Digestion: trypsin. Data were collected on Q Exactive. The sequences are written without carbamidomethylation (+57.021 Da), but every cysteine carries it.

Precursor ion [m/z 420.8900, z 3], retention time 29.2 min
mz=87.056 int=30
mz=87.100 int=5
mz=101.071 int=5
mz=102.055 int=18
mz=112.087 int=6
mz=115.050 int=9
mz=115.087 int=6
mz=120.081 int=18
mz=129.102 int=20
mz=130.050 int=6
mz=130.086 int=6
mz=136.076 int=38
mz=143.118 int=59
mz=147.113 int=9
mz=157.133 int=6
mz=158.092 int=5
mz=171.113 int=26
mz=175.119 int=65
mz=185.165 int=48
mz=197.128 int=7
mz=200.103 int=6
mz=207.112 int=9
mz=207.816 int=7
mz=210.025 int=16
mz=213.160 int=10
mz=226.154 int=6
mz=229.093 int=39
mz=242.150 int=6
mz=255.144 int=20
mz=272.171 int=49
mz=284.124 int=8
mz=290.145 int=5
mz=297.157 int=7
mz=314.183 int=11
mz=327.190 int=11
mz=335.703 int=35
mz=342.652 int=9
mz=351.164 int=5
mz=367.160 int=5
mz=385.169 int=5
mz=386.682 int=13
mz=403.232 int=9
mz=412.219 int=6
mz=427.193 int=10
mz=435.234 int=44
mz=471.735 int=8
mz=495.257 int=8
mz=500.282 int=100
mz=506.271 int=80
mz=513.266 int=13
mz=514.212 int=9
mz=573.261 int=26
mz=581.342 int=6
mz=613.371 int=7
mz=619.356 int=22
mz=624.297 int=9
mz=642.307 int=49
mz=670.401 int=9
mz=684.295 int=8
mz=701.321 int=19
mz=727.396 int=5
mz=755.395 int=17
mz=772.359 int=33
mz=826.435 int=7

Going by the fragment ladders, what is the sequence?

For precursor m/z 420.8900 and charge 3+: neutral mass 1259.648 Da.

y series, reading in from the C-terminus, initial value water plus a proton (19.018):
y1 175.119: +156.101 = R
y2 272.171: +97.052 = P
y3 435.234: +163.063 = Y
y4 506.271: +71.037 = A
y5 619.356: +113.085 = L/I
Mass difference, last y ion to MH+: 641.30 = an unresolved gap

Reading the b ions from the N-terminus, with a proton (1.007) as the start:
b2 226.154: +225.147 = a gap, perhaps K + P
b ion 412.219: +186.065 = a gap, perhaps W, or A + D, or E + G
b ion 513.266: +101.047 = T
b ion 642.307: +129.041 = E
b ion 755.395: +113.088 = L/I
b ion 826.435: +71.040 = A
Subtract the last b ion from the whole peptide (MH+, less water): 416.21 = an unresolved gap

So far the sequence reads [225.147][186.065]TELAYPR, with masses in place of the unread parts. L stands for leucine or isoleucine, which have the same mass.

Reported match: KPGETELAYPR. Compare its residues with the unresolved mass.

- KP: calculated 225.148, observed 225.147
- GE: calculated 186.064, observed 186.065
Calculated mass 1259.651 Da; observed 1259.648 Da.

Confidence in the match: firm, 99%
Peak assignments: y1 at 175.119; y2 at 272.171; y3 at 435.234; y4 at 506.271; y5 at 619.356; b2 at 226.154; b4 at 412.219; b5 at 513.266; b6 at 642.307; b7 at 755.395; b8 at 826.435; y1-17 at 158.092; y2-17 at 255.144; b6-18 at 624.297; a7 at 727.396; internal PGE at 284.124; internal PGET at 385.169; internal PGETE at 514.212; imm. E at 102.055; imm. R-17 at 112.087; imm. Y at 136.076